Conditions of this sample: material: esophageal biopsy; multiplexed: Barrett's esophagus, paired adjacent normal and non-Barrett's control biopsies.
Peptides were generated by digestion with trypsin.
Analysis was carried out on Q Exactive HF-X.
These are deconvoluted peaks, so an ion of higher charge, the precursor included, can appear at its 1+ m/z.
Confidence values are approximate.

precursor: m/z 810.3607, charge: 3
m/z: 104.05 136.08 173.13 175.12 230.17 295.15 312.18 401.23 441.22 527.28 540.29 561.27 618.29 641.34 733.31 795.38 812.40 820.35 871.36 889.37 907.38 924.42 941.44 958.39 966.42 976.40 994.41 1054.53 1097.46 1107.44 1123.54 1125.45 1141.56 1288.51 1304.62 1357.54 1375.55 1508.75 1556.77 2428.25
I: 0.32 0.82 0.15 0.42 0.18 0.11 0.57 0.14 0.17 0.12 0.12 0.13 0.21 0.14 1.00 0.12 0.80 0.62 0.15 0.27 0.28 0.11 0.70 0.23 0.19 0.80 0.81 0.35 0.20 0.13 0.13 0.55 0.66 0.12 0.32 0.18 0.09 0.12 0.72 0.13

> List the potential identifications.
(tmt)-GNC(cam)GDSSSMYSLEGNTVEHR (almost certain)

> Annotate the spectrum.
104.05 -> immonium M, 136.08 -> immonium Y, 175.12 -> y1, 230.17 -> cleaved tag, 295.15 -> y2-17, 312.18 -> y2, 401.23 -> b2, 441.22 -> y3, 540.29 -> y4, 561.27 -> b3, 618.29 -> b4, 641.34 -> y5, 733.31 -> b5, 795.38 -> y7-17, 812.40 -> y7, 820.35 -> b6, 889.37 -> b7-18, 907.38 -> b7, 924.42 -> y8-17, 941.44 -> y8, 966.42 -> a8, 976.40 -> b8-18, 994.41 -> b8, 1054.53 -> y9, 1097.46 -> a9, 1107.44 -> b9-18, 1123.54 -> y10-18, 1125.45 -> b9, 1141.56 -> y10, 1288.51 -> b10, 1304.62 -> y11, 1357.54 -> b11-18, 1375.55 -> b11

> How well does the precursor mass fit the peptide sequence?
Theoretical m/z 810.3602; mass error +0.7 ppm.